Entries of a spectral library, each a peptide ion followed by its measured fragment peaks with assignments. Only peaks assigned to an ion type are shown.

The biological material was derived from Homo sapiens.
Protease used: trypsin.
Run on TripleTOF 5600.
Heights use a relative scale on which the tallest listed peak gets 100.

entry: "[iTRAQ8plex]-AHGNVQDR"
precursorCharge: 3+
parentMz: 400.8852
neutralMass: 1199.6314
MZ: [110.071,172.071,175.118,257.158,348.253,376.248,413.204,418.210,517.268,631.325,671.317,688.342,825.398]
h: [100,14,24,16,14,64,8,16,13,17,4,36,3]
label: ["immonium H","int(GN)","y1","b2^2","a1","b1","y7^2","y3","y4","y5","y6-17","y6","y7"]
Confidence: high, 99%

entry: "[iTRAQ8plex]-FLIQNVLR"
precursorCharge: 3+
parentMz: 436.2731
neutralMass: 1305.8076
MZ: [175.119,271.181,424.278,452.283,501.305,565.364,612.350,629.367,742.471]
h: [53,27,25,100,35,87,13,67,13]
label: ["y1","y2-17","a1","b1","y4","b2","y5-17","y5","y6"]
Confidence: fairly high, 95%

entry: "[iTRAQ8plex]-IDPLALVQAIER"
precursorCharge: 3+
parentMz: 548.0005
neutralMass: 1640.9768
MZ: [287.139,418.292,488.279,533.320,598.330,616.344,630.372,715.399,814.493,828.492]
h: [17,17,31,100,51,37,51,34,34,21]
label: ["y2-17","b1","y4","b2","y5-18","y5","b3","y6","b5","y7"]
Confidence: high, 99%

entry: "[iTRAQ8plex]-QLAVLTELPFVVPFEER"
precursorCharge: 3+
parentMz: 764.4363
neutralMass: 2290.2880
MZ: [175.118,304.165,344.197,433.269,546.355,617.393,660.289,677.332,716.459,875.472,912.581,1022.520,1059.615,1119.592,1172.721]
h: [33,29,37,51,44,100,19,76,13,34,18,31,26,54,26]
label: ["y1","y2","int(PFV)","b1","b2","b3","y5-17","y5","b4","y7","b6-18","y8","b7","y9","b8"]
Confidence: high, 99%